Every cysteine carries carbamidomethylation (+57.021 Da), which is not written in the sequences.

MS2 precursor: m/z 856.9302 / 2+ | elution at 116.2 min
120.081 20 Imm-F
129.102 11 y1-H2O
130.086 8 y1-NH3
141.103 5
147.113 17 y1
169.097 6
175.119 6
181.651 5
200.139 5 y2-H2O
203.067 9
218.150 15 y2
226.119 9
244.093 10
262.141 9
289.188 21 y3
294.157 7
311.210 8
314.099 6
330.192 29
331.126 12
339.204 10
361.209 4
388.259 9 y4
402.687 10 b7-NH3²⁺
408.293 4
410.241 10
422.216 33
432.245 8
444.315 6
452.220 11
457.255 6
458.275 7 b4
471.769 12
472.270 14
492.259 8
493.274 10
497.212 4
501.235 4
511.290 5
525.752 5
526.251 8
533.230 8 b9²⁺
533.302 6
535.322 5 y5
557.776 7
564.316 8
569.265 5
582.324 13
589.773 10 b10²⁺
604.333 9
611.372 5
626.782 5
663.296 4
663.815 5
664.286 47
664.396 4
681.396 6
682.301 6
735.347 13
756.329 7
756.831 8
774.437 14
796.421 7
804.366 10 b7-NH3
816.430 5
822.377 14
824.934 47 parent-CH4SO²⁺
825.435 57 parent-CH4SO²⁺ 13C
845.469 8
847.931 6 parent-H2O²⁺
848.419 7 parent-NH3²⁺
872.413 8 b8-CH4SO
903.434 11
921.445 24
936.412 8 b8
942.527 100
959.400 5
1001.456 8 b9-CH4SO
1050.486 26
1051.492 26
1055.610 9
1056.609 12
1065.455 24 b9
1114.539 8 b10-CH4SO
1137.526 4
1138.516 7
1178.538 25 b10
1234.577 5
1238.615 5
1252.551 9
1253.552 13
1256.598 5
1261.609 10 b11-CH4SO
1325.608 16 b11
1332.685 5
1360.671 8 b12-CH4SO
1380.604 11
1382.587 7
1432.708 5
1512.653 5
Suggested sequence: RLTSM(ox)SEDELFVAAK
Confidence: almost certain, 99%
Other candidates: none close
Mass error: +0.4 ppm
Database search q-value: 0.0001
Protein match: Pyridoxal 5'-phosphate synthase subunit PdxS (pdxS, P9WII9)
Residues: 178-192
Protein's organism: Mycobacterium tuberculosis
Likely interfering peptide: HGVQPSESVESDQMIPAGLATAVDK (3+), giving y2 262.14, b3 294.16, y3 361.21, b4 422.22, y4 432.25, y6 604.33, b7 735.35, y8 774.44, b8 822.38, y9 845.47, b9 921.45, y10 942.53, b10 1050.49, y11 1055.61, b11 1137.53, b12 1252.55, b13 1380.60

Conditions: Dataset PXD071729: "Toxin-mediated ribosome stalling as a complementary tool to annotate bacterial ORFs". Organism: Mycobacterium tuberculosis H37Rv. The digestion used trypsin. The spectra were recorded on Orbitrap Eclipse.